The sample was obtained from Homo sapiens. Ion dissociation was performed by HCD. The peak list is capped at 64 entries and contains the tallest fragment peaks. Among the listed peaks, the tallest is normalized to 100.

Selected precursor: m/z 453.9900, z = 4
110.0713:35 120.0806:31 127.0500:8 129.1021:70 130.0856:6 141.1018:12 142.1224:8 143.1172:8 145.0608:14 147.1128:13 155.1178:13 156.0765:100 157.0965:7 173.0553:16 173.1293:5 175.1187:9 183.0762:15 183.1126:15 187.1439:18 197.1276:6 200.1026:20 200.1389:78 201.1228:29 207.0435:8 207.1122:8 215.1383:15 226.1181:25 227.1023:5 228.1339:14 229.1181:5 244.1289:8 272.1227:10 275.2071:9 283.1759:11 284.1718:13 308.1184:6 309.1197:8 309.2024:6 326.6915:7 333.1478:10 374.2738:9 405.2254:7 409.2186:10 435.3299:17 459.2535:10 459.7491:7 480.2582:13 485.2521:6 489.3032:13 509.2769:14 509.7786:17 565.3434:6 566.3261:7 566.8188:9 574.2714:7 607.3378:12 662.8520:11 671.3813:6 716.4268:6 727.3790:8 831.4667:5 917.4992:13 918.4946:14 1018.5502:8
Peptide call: N[Deamidated]GVAQEPVHLDSPAIKH
Estimated probability: 0.90
PTMs: deamidation on N1
Chemical formula: C79H125N23O26
Precursor mass error: +7.9 ppm
Share of listed intensity explained: 32%
Bonds covered: 8 of 16
Protein match: Alpha-1B-glycoprotein (A1BG, P04217)
Protein positions: 63-79
Interpreted peaks:
* 110.0713 = imm(H)
* 145.0608 = a2+
* 156.0765 = y1+
* 173.0553 = b2+
* 228.1339 = int GVA
* 244.1289 = a3+
* 272.1227 = b3+
* 283.1759 = y5++
* 284.1718 = y2+
* 326.6915 = y6++
* 405.2254 = y11+++
* 509.2769 = y9++
* 509.7786 = y9++ isotope
* 565.3434 = y5+
* 607.3378 = y11++
* 662.8520 = y12-H2O++
* 727.3790 = y13-NH3++